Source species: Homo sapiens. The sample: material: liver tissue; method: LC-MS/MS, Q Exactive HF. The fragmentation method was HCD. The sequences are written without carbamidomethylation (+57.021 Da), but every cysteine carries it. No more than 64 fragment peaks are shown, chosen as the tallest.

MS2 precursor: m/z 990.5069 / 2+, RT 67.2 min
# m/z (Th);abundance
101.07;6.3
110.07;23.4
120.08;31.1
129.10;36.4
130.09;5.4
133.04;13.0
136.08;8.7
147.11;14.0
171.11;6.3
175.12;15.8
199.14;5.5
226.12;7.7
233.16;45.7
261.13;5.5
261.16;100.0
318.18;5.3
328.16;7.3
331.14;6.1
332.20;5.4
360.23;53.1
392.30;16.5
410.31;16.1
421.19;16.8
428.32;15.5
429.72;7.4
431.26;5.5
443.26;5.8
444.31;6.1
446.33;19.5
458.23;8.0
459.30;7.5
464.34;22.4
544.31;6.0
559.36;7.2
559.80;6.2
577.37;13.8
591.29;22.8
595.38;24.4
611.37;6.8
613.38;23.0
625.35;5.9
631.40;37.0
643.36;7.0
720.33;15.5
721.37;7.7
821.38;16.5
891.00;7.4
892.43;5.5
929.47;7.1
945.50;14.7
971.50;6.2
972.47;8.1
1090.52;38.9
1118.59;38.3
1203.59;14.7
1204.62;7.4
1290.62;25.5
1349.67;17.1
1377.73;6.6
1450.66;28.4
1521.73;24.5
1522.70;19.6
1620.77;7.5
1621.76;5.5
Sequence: FIVVACSLTPATEGLCNK
Confidence in the match: high, 90%
Other candidates: n/a
Modified residues: only the fixed ones | Matched intensity: 50% | Species: Homo sapiens
Fragment ions:
261.16	b2
360.23	b3
233.16	a2
1090.52	y10
129.10	y1-H2O
120.08	immonium F
1450.66	y13
1290.62	y12
591.29	y5
421.19	y3
821.38	y7
720.33	y6
1203.59	y11
147.11	y1
133.04	immonium C(cam)
1620.77	y15
459.30	b4
171.11	internal-VA
331.14	internal-VAC
199.14	internal-VV
892.43	y8
130.09	y1-NH3